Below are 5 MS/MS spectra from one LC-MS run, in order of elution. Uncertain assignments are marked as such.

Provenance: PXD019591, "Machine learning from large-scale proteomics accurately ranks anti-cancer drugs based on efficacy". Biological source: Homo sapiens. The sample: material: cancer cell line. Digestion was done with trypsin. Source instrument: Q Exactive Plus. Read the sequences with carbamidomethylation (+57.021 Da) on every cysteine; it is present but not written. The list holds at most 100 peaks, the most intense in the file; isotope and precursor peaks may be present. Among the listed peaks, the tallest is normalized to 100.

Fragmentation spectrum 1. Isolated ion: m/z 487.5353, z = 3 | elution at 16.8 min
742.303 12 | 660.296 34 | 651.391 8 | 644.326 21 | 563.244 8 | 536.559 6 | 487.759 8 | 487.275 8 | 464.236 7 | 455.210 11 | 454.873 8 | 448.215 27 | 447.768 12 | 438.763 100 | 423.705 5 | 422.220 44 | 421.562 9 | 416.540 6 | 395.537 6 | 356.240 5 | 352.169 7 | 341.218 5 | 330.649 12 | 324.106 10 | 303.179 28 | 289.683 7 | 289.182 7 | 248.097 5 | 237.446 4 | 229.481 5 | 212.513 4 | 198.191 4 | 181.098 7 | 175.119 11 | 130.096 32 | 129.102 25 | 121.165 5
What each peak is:
mz,ion
175.119,y1
448.215,y4
563.244,y5
660.296,y6
330.649,y6^2
356.240,b3
352.169,b6-98^2
454.873,precursor-98^3
455.210,precursor-98^3 isotope
Interpretation: RAKS[Phospho]PT[Phospho]PDGSER
Certainty: fairly confident
Other candidates: none
Theoretical neutral mass: 1459.5858 Da
Species: Homo sapiens

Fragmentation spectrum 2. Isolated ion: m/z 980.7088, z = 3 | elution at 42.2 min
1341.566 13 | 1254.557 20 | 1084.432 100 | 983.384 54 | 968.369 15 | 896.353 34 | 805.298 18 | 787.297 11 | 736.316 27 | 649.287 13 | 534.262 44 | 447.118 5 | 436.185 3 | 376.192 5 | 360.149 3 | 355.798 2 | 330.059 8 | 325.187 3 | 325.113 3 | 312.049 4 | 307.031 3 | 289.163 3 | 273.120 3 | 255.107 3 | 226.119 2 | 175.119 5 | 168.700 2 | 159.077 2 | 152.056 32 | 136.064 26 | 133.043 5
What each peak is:
mz,ion
175.119,y1
289.163,y2
376.192,y3
534.262,y5
649.287,y6
736.316,y7
896.353,y8
983.384,y9
1084.432,y10
1341.566,y13
159.077,b2
360.149,y7-17^2
805.298,b8-98
968.369,b9-98
255.107,int SGQ-18
273.120,int SGQ
436.185,int YSGQ
133.043,immonium C(cam)
Interpretation: ASDS[Phospho]M[Oxidation]DSLYSGQSSSSGITSCSDGTSNR
Certainty: tentative
Other candidates: ASDSM[Oxidation]DS[Phospho]LYSGQSSSSGITSCSDGTSNR (doubtful); AS[Phospho]DSM[Oxidation]DSLYSGQSSSSGITSCSDGTSNR (doubtful)
These differ only in where the modification sits.
Species: Homo sapiens

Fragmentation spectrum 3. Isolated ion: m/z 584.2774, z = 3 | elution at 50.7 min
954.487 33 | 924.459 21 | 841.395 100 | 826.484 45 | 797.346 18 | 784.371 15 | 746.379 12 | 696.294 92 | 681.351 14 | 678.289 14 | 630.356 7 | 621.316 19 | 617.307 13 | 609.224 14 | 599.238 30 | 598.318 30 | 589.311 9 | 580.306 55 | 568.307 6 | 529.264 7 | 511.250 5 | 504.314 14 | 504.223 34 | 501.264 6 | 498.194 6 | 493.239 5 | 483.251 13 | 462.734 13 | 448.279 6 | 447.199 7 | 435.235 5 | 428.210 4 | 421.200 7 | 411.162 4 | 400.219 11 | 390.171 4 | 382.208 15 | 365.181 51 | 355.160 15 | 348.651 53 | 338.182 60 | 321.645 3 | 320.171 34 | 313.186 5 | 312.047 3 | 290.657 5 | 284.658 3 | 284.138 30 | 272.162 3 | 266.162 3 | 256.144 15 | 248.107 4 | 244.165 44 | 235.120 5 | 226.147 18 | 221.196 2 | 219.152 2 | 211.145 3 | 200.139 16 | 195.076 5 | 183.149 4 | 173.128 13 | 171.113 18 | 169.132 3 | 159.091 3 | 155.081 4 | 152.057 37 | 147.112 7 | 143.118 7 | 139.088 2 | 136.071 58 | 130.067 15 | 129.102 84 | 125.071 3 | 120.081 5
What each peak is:
mz,ion
147.112,y1
244.165,y2
411.162,y3
498.194,y4
599.238,y5
696.294,y6
348.651,y6^2
797.346,y7
338.182,b3
435.235,b4
621.316,b5
784.371,b6
841.395,b7
421.200,b7^2
954.487,b8
129.102,y1-18
313.186,y3-98
400.219,y4-98
501.264,y5-98
598.318,y6-98
678.289,y6-18
390.171,y7-18^2
447.199,y8-17^2
320.171,b3-18
173.128,a2
143.118,int GI-28
171.113,int GI
235.120,int HP
256.144,int PW-28
272.162,int GIT
284.138,int PW
504.223,int PWYG
617.307,int PWYGI
159.091,immonium W
Interpretation: SLHPWYGITPTSS[Phospho]PK
Certainty: confident
Other candidates: none
Theoretical neutral mass: 1749.8127 Da
Species: Homo sapiens

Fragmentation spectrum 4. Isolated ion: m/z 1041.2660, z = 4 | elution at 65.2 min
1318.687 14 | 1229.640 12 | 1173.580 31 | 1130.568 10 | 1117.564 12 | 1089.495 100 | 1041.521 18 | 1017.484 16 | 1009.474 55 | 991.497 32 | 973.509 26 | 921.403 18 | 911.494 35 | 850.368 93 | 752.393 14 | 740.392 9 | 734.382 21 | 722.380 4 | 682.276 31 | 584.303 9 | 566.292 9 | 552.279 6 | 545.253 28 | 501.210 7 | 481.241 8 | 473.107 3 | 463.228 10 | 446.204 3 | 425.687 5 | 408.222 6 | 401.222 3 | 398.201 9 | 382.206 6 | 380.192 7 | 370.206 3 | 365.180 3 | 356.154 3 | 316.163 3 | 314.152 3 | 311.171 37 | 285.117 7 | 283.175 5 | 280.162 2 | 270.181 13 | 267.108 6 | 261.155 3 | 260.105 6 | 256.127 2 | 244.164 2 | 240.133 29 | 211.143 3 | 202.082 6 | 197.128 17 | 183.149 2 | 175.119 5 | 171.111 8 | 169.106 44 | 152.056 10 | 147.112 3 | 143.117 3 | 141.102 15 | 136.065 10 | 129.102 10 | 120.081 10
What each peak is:
mz,ion
147.112,y1
244.164,y2
682.276,y6
850.368,y8
425.687,y8^2
921.403,y9
1089.495,y11
545.253,y11^2
171.111,b2
270.181,b3
401.222,b4
1017.484,b9
1130.568,b10
1229.640,b11
129.102,y1-18
584.303,y6-98
752.393,y8-98
143.117,a2
183.149,int PI-28
197.128,int PV
202.082,int NS
211.143,int PI
240.133,int APA
256.127,int SAP
260.105,int MQ
311.171,int PVN
382.206,int APVN
398.201,int PVNS
408.222,int PAAPA
120.081,immonium F
Interpretation: GLVMQCSQLLVKPISADQMFVSAPVNSTAPAAPAPSSS[Phospho]PK
Certainty: tentative
Other candidates: GLVMQCSQLLVKPISADQMFVSAPVNSTAPAAPAPSS[Phospho]SPK (doubtful); GLVMQCSQLLVKPISADQMFVSAPVNSTAPAAPAPS[Phospho]SSPK (doubtful)
These differ only in where the modification sits.
Species: Homo sapiens

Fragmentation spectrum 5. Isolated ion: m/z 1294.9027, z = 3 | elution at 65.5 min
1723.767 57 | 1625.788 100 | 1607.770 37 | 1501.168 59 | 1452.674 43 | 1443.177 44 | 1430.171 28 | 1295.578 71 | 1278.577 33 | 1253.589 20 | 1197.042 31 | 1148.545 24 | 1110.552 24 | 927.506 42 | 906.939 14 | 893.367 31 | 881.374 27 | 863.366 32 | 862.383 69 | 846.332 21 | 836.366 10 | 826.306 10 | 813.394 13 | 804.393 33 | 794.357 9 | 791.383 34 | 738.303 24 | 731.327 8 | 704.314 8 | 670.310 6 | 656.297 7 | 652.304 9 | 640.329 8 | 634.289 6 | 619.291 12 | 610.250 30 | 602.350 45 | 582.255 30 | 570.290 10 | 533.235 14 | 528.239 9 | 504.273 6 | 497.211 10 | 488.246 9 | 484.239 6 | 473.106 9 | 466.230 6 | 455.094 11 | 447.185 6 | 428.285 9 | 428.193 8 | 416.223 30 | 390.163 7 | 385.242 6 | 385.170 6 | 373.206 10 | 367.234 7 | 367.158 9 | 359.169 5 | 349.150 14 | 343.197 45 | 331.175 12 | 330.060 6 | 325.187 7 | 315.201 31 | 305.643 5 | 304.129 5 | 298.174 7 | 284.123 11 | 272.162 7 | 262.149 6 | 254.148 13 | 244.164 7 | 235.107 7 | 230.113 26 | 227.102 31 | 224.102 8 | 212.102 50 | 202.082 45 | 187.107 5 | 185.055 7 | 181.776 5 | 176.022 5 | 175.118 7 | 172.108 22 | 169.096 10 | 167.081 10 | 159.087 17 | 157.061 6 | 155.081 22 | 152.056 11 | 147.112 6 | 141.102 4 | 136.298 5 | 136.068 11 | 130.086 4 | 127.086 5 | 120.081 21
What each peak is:
mz,ion
147.112,y1
373.206,y3
187.107,y3^2
738.303,y6
1723.767,y15
862.383,y15^2
1197.042,y21^2
1278.577,y22^2
202.082,b2
349.150,b3
881.374,b9
130.086,y1-17
640.329,y6-98
704.314,y12-17^2
1625.788,y15-98
813.394,y15-98^2
1452.674,y26-98^2
185.055,b2-17
863.366,b9-18
212.102,int GPG
284.123,int PAD
359.169,int GPGF
385.170,int PADT
390.163,int PEY
447.185,int PEYG
484.239,int PADTV
610.250,int PEYGY
120.081,immonium F
Interpretation: SNFSSGPGFPEYGYPADTVWPAMEQVSSRPTS[Phospho]PEK
Certainty: leaning
Other candidates: SNFSSGPGFPEYGYPADTVWPAMEQVSSRPT[Phospho]SPEK (doubtful)
These differ only in where the modification sits.
Species: Homo sapiens